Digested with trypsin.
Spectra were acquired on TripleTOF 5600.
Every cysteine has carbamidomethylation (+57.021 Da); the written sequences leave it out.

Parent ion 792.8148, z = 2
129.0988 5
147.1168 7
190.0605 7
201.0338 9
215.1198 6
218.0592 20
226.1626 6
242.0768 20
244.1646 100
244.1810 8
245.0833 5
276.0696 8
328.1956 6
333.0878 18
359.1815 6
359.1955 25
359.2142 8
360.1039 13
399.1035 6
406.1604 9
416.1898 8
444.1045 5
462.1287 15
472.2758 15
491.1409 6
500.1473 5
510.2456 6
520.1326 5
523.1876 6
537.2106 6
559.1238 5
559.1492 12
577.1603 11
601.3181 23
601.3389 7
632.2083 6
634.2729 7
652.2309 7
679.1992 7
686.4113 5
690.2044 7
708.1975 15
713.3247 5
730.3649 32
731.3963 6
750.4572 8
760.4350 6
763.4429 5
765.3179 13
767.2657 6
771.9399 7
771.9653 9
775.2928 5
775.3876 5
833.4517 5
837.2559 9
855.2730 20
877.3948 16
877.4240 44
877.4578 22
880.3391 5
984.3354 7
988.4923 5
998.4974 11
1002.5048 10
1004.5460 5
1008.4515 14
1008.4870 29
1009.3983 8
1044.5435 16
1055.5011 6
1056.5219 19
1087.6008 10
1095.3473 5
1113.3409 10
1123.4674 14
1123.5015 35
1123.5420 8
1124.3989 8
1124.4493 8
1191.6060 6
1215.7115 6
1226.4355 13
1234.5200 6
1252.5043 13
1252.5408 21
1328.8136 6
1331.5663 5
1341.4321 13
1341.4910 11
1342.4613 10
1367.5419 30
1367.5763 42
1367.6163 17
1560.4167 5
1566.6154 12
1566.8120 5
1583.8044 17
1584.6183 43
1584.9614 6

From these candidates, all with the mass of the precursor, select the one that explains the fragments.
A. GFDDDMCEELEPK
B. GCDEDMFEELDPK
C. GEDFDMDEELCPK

GCDEDMFEELDPK, choice B.

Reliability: 99%
What each peak is:
m/z 218.06: b2
m/z 244.16: y2
m/z 333.09: b3
m/z 359.20: y3
m/z 360.10: int(DED)
m/z 406.16: int(FEE)
m/z 462.13: b4
m/z 472.28: y4
m/z 520.13: int(CDED)
m/z 523.19: int(EDMF)
m/z 559.15: b5-H2O
m/z 577.16: b5
m/z 601.32: y5
m/z 708.20: b6
m/z 713.32: y6-NH3
m/z 730.36: y6
m/z 837.26: b7-H2O
m/z 855.27: b7
m/z 877.42: y7
m/z 1008.49: y8
m/z 1095.35: b9-H2O
m/z 1113.34: b9
m/z 1123.50: y9
m/z 1226.44: b10
m/z 1234.52: y10-H2O
m/z 1252.54: y10
m/z 1367.58: y11
m/z 1584.62: precursor